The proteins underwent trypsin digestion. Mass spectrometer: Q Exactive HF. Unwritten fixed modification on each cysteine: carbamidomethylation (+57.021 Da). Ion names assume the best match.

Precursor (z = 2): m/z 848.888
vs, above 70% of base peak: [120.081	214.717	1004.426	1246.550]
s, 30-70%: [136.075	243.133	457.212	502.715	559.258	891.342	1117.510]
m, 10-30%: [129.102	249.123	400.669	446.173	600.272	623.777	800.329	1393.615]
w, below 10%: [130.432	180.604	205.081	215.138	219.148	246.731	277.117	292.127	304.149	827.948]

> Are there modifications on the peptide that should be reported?
None.

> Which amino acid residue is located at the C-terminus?
The residue is glutamate (E).

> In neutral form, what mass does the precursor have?
Neutral mass = 2 × (m/z − 1.00728) = 1695.761 Da.

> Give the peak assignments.
1246.55 (b11); 1004.43 (b9); 120.08 (imm(F)); 502.72 (b9++); 891.34 (b8); 1117.51 (b10); 243.13 (int IE); 559.26 (b10++); 1393.62 (b12); 446.17 (b8++); 623.78 (b11++); 600.27 (b6); 249.12 (int EF-CO); 304.15 (y3); 205.08 (y2); 215.14 (int IE-CO); 277.12 (int EF)

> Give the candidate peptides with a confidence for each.
RGDAAEMCIIEFVGE
Confidence: 99%

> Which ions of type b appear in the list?
b6, b8, b9, b10, b11 and b12.

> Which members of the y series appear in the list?
y2 and y3.

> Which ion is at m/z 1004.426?
m/z 1004.426: b9, the first 9 residues (RGDAAEMCI), charge 1+.